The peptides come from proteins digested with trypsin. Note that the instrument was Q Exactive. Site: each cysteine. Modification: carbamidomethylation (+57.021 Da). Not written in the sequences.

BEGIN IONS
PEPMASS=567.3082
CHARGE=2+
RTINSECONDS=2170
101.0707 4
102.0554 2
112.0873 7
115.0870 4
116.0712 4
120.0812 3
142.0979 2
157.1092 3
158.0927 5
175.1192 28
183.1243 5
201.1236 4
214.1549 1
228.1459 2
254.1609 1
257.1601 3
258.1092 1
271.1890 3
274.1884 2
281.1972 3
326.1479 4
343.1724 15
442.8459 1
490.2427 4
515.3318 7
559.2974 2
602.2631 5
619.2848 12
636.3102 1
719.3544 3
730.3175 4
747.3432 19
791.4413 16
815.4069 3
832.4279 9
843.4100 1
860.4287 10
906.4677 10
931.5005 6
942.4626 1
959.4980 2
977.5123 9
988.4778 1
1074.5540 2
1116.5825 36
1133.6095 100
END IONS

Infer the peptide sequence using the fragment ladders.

Precursor m/z 567.3082 at 2+ works out to 1132.602 Da neutral mass.

y ladder, read from the C-terminal end, beginning with water plus a proton (19.018):
y1 175.1192: +156.1014 = R
y2 274.1884: +99.0692 = V
y4 515.3318: +241.1434 = a gap consistent with L/I + Q
y6 791.4413: +276.1095 = a gap consistent with E + F
y7 906.4677: +115.0264 = D
y8 977.5123: +71.0446 = A
Last y ion to whole peptide (MH+): 156.10 = R

We read the b series from the N-terminus, starting from a proton (1.007):
b2 228.1459: +227.1386 = a gap consistent with A + R, or L/I + N, or Q + V
b3 343.1724: +115.0265 = D
b4 490.2427: +147.0703 = F
b5 619.2848: +129.0421 = E
b6 747.3432: +128.0584 = Q
b7 860.4287: +113.0855 = L/I
b8 959.4980: +99.0693 = V
Spacing between the final b ion and MH+ minus water: 156.10 = R

So the match is RADFEQIVR, and its mass works out to 1132.599 Da. The mass differences alone cannot distinguish L from I.

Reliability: 99%
Interpreted peaks: {"101.07": "imm. Q", "102.06": "imm. E", "112.09": "imm. R-NH3", "120.08": "imm. F", "157.11": "y1-H2O", "158.09": "y1-NH3", "175.12": "y1", "228.15": "b2", "257.16": "y2-NH3", "258.11": "internal EQ", "274.19": "y2", "326.15": "b3-NH3", "343.17": "b3", "490.24": "b4", "515.33": "y4", "602.26": "b5-NH3", "619.28": "b5", "730.32": "b6-NH3", "747.34": "b6", "791.44": "y6", "832.43": "a7", "843.41": "b7-NH3", "860.43": "b7", "906.47": "y7", "931.50": "a8", "942.46": "b8-NH3", "959.50": "b8", "977.51": "y8", "1133.61": "p"}